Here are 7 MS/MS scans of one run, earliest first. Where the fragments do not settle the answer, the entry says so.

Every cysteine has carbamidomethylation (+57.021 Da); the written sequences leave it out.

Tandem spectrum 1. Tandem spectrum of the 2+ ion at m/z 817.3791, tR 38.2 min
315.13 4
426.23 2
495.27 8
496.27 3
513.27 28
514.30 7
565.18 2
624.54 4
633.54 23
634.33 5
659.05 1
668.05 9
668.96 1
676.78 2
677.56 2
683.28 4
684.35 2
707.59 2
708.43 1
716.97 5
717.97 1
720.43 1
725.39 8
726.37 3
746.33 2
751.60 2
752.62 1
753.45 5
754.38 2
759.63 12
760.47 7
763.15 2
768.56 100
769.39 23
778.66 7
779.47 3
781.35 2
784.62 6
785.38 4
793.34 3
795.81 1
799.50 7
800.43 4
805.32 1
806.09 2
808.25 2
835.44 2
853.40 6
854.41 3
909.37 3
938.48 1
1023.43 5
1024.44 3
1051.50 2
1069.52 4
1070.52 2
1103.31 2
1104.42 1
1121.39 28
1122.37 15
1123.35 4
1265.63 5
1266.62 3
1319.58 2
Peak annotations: {"315.13": "y3", "513.27": "y5", "725.39": "y7", "853.40": "y8", "1069.52": "y10", "1265.63": "y12", "633.54": "y12++", "716.97": "y13++", "565.18": "b5", "909.37": "b8", "1121.39": "b10", "495.27": "y5-H2O", "668.05": "y13-H3PO4++", "683.28": "b7-H3PO4", "1023.43": "b10-H3PO4", "768.56": "precursor-H3PO4++", "514.30": "y5 M+1", "684.35": "b7-H3PO4 M+1", "726.37": "y7 M+1", "854.41": "y8 M+1", "1024.44": "b10-H3PO4 M+1", "1070.52": "y10 M+1", "1122.37": "b10 M+1", "1266.62": "y12 M+1"}
Interpretation: SNS[+79.9663]PVSEKPDPTPAK
Certainty: probable

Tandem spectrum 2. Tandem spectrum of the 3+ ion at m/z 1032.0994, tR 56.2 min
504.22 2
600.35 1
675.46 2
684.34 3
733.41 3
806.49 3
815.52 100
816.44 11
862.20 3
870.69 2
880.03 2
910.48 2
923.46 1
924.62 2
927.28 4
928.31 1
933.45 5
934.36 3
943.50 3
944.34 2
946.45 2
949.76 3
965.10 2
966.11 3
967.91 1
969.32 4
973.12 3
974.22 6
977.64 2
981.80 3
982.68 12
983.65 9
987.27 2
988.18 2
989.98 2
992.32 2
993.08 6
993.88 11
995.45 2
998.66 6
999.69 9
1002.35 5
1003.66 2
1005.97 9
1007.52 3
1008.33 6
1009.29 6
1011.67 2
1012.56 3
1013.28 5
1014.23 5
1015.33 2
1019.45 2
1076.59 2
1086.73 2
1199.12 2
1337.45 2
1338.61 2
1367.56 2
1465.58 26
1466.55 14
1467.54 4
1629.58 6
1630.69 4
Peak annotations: {"862.20": "y7", "1629.58": "y14", "815.52": "y14++", "1199.12": "y21++", "910.48": "b8", "1465.58": "b13", "600.35": "b6-H3PO4", "1008.33": "b9-NH3", "1367.56": "b13-H3PO4", "684.34": "b13-H3PO4++", "999.69": "precursor-H3PO4+++", "1466.55": "b13 M+1", "1630.69": "y14 M+1"}
Interpretation: TS[+79.9663]RGSEPDDAQLQPPEDDDVNEDTVER
Certainty: possible
Next best: TSRGS[+79.9663]EPDDAQLQPPEDDDVNEDTVER (possible); T[+79.9663]SRGSEPDDAQLQPPEDDDVNEDTVER (unlikely)

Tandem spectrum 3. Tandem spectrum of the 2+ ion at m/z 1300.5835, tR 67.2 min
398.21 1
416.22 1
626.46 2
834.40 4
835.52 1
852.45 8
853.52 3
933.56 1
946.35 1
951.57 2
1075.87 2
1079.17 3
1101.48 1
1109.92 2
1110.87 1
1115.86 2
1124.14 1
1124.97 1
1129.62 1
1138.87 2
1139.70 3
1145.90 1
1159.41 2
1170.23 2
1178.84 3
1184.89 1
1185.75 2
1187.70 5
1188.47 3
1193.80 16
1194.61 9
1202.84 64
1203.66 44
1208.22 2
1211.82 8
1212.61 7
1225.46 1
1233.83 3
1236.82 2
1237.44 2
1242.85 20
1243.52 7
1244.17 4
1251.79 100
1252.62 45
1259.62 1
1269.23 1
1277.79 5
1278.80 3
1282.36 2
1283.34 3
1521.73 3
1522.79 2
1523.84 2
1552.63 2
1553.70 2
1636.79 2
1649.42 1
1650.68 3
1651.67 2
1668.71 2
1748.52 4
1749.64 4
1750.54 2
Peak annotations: {"626.46": "y6", "852.45": "y8", "951.57": "y9", "1277.79": "y12", "1521.73": "y14", "1636.79": "y15", "1079.17": "b9", "1208.22": "b10", "1748.52": "b15", "834.40": "y8-H2O", "1187.70": "y22-H3PO4++", "1225.46": "b11-H3PO4", "1650.68": "b15-H3PO4", "1251.79": "precursor-H3PO4++", "835.52": "y8-H2O M+1", "853.52": "y8 M+1", "1278.80": "y12 M+1", "1522.79": "y14 M+1", "1651.67": "b15-H3PO4 M+1", "1749.64": "b15 M+1"}
Interpretation: KGS[+79.9663]S[+79.9663]EESVDEDRGLVPEPLPTAK
Certainty: possible
Next best: KGS[+79.9663]SEES[+79.9663]VDEDRGLVPEPLPTAK (unlikely); KGSS[+79.9663]EES[+79.9663]VDEDRGLVPEPLPTAK (unlikely)

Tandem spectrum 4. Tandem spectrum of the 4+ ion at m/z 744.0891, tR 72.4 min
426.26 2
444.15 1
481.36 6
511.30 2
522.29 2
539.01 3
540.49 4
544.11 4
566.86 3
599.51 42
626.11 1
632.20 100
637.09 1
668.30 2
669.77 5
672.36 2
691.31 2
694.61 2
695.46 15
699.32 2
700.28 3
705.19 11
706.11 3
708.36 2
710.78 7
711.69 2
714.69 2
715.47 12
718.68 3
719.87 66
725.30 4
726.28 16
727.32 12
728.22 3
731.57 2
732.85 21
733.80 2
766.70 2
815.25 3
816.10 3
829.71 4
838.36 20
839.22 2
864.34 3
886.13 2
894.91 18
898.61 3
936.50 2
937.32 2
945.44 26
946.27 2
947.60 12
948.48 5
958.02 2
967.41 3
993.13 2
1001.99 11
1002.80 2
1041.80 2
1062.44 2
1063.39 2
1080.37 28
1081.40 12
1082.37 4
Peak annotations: {"947.60": "y17++", "632.20": "y17+++", "967.41": "b8", "1080.37": "b9", "705.19": "b6-H2O", "672.36": "b12-H3PO4++", "958.02": "b17-H3PO4++", "599.51": "y17-H3PO4+++ or y16+++", "719.87": "precursor-H3PO4++++", "706.11": "b6-H2O M+1", "1081.40": "b9 M+1"}
Interpretation: EVHDELEDLPS[+79.9663]PPPPLS[+79.9663]PPPTTSPHK
Certainty: likely
Next best: EVHDELEDLPS[+79.9663]PPPPLSPPPTTS[+79.9663]PHK (unlikely)

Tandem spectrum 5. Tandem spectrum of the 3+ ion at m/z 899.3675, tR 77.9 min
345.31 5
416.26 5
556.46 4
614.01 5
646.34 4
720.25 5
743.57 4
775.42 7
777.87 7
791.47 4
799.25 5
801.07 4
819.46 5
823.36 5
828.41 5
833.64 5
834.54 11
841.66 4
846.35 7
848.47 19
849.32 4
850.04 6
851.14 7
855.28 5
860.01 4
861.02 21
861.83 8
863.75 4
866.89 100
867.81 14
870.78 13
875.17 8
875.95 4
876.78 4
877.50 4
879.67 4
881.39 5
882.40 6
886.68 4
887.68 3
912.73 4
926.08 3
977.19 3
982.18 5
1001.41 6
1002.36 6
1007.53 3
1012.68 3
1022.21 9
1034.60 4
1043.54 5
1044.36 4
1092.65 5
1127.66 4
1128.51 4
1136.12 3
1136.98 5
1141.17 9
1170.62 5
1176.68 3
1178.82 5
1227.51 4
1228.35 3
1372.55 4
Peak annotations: {"345.31": "y3", "416.26": "y4", "646.34": "y6", "775.42": "y7", "846.35": "y8", "1372.55": "y12", "848.47": "y15++", "1022.21": "y18++", "1227.51": "y21++", "1001.41": "b8", "777.87": "b13++", "1141.17": "b19++", "828.41": "y8-H2O", "614.01": "b11-H3PO4++", "819.46": "b14-H3PO4++", "1034.60": "b18-H3PO4++", "1127.66": "b20-H3PO4++", "866.89": "precursor-H3PO4+++"}
Interpretation: IEDS[+79.9663]EPHIPLIDDT[+79.9663]DAEDDAPTK
Certainty: confident

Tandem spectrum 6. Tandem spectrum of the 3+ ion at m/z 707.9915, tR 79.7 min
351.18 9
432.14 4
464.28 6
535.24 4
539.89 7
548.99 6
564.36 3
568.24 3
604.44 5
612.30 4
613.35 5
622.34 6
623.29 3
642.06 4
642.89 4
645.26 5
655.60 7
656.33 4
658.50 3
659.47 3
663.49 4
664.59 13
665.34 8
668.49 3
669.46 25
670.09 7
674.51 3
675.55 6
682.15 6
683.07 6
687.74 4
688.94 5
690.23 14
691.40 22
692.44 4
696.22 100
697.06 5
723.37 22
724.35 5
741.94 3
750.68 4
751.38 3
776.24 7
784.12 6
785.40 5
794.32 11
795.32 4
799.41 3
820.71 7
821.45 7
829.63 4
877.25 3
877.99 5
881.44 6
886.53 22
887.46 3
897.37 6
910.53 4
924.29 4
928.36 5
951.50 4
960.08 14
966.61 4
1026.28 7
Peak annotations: {"351.18": "y3", "464.28": "y4", "535.24": "y5", "622.34": "y6", "723.37": "y7", "881.44": "y9", "568.24": "b5", "897.37": "b8", "664.59": "b12++", "886.53": "b17++", "960.08": "b18++", "799.41": "b8-H3PO4", "928.36": "b9-H3PO4", "691.40": "b13-H2O++", "794.32": "b15++ or y8", "623.29": "y6 M+1", "724.35": "y7 M+1"}
Interpretation: ATLS[+79.9663]DSEIETNSATSAIFGK
Certainty: possible
Next best: AT[+79.9663]LSDSEIETNSATSAIFGK (unlikely); ATLSDS[+79.9663]EIETNSATSAIFGK (unlikely)

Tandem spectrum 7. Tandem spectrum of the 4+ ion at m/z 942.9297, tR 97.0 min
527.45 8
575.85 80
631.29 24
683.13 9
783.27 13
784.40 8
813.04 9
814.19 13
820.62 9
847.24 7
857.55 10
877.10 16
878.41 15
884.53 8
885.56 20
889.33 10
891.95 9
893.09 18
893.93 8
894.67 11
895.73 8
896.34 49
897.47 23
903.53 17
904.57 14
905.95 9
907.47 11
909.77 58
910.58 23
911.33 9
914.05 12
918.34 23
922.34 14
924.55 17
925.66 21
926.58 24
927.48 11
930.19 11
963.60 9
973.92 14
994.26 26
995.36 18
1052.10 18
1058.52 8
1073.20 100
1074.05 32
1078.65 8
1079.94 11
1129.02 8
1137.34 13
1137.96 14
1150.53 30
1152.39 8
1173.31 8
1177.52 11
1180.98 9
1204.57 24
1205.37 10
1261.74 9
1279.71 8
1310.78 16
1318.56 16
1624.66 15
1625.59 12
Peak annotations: {"1150.53": "y10", "575.85": "y10++", "847.24": "y17++", "1073.20": "y21++", "1137.96": "y22++", "1173.31": "y23++", "994.26": "b9", "1204.57": "b11", "1624.66": "b15", "896.34": "b9-H3PO4", "925.66": "b18-H3PO4++", "783.27": "b8-H3PO4 or y16++", "911.33": "y18++ or y19-H3PO4++", "897.47": "b9-H3PO4 M+1", "995.36": "b9 M+1", "1205.37": "b11 M+1", "1625.59": "b15 M+1"}
Interpretation: EGS[+79.9663]LGDELLPLGYAEPEPQEGASAGAPSPTLELAS[+79.9663]R
Certainty: possible
Next best: EGS[+79.9663]LGDELLPLGYAEPEPQEGASAGAPS[+79.9663]PTLELASR (unlikely); EGSLGDELLPLGY[+79.9663]AEPEPQEGASAGAPS[+79.9663]PTLELASR (unlikely)

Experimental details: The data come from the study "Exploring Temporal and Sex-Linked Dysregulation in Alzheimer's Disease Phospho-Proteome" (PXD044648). The sample originates from Mus musculus. Recorded for this sample: material: hippocampus; time: 9 months of age; extract: TiO2-enriched phosphopeptides. The proteins were cleaved with trypsin. Tandem mass spectra were obtained on LTQ Orbitrap Elite by means of CID fragmentation. Fragment masses are of low resolution, good to about 0.5 m/z.